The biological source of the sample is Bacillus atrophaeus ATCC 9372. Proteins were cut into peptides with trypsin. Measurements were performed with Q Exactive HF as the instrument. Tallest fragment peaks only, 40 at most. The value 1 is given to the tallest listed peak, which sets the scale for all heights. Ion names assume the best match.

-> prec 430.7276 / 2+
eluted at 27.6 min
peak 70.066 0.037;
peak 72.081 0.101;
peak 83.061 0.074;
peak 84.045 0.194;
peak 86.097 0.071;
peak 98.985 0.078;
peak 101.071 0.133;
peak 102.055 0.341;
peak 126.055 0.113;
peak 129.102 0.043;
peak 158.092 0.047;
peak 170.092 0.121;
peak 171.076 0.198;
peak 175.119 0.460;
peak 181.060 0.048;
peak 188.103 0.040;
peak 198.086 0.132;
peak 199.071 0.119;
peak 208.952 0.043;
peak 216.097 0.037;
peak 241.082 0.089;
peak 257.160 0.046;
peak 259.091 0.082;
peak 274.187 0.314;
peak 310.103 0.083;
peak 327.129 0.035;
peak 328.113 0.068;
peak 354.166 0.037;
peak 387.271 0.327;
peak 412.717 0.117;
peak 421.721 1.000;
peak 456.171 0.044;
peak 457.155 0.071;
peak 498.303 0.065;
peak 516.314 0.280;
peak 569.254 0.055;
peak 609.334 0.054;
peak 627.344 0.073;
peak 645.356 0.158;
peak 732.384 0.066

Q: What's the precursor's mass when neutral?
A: 859.441 Da, which is the difference m/z − 1.00728 multiplied by 2.

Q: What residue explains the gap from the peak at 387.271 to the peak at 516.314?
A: Delta = 129.043; match: glutamate (E) (residue mass 129.043).

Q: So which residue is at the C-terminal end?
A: Arginine, i.e. R.

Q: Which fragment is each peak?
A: 72.081 imm V; 84.045 imm E-H2O; 86.097 imm L/I; 101.071 a1; 102.055 imm E; 158.092 y1-NH3; 175.119 y1; 188.103 a2; 198.086 b2-H2O; 199.071 b2-NH3; 216.097 b2; 241.082 int. EE-H2O; 257.160 y2-NH3; 259.091 int. EE; 274.187 y2; 327.129 b3-H2O; 328.113 b3-NH3; 387.271 y3; 421.721 parent-H2O++; 456.171 b4-H2O; 457.155 b4-NH3; 498.303 y4-H2O; 516.314 y4; 569.254 b5-H2O; 627.344 y5-H2O; 645.356 y5; 732.384 y6

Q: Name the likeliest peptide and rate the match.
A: QSEELVR
Confidence: 99%

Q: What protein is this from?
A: Stage IV sporulation protein A (BATR1942_09270, A0ABM5LYL6), residues 420 to 426.

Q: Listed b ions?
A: b2.